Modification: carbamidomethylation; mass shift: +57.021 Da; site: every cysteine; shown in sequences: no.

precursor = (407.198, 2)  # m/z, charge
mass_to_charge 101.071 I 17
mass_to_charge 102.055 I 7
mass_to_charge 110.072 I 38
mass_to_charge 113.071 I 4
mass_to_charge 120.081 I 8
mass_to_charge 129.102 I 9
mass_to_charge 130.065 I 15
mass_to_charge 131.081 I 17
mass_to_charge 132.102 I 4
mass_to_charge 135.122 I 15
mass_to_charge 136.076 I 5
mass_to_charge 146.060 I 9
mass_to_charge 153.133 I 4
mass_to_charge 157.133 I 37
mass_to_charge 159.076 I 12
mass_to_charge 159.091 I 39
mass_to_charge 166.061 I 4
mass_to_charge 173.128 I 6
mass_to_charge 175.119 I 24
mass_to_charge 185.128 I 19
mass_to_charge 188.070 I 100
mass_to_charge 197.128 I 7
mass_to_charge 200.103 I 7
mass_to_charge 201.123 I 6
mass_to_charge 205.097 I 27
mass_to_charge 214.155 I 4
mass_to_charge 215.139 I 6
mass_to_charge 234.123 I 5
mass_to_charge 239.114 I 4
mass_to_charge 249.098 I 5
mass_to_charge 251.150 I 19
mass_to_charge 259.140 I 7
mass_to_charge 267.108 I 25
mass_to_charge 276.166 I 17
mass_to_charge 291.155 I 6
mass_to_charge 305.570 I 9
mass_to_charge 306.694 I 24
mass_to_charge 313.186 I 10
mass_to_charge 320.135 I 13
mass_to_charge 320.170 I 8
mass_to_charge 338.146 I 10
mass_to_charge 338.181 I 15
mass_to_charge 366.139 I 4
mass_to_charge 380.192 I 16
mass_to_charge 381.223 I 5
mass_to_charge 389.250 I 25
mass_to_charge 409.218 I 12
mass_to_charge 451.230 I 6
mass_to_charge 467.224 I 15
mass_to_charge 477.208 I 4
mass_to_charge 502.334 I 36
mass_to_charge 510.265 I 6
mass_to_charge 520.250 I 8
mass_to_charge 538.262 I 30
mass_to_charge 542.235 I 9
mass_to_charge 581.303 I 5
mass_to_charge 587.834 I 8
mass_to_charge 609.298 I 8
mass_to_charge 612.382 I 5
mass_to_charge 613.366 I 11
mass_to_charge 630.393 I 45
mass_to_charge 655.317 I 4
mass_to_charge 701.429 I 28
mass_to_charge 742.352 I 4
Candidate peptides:
1. ASLHEAW [tentative, 50%]
2. ASIHEAW [tentative, 50%]
Mass alone cannot separate the I and L versions.
Measured neutral mass: 812.381 Da
Fragment ions under the best match: Imm-E 102.055 | Imm-H 110.072 | a2 131.081 | b2 159.076 | Imm-W 159.091 | y1 205.097 | internal HEA-H2O 320.135 | internal SLH-H2O 320.170 | internal HEA 338.146 | internal SLH 338.181 | internal LHE 380.192 | a4 381.223 | b4 409.218 | internal LHEA 451.230 | internal SLHE 467.224 | a5 510.265 | b5-H2O 520.250 | b5 538.262 | y4 542.235 | a6 581.303 | b6 609.298 | y5 655.317 | y6 742.352

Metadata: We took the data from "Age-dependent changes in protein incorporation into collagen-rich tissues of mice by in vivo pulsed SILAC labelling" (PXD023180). Taxon: Mus musculus. Sample conditions: treatment: pulsed SILAC heavy lysine diet. The protease here was trypsin. Peptides were fragmented with HCD.